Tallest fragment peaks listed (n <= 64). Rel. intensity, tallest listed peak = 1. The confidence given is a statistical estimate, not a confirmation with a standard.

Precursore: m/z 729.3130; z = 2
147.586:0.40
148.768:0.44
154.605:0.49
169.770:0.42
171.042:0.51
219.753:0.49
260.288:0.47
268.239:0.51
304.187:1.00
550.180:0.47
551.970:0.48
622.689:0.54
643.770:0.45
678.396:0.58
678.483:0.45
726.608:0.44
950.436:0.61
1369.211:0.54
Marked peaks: {"950.436": "y9"}
Interpretation: M[Oxidation]TVC[Carbamidomethyl]NM[Oxidation]SIEGGAR, probability 60%
Measured neutral mass: 1456.611 Da

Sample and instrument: Taxon: Synechocystis sp. PCC 6803 substr. GT-I. Digestion enzyme: trypsin. Tandem mass spectra were obtained on Q Exactive HF by means of HCD fragmentation.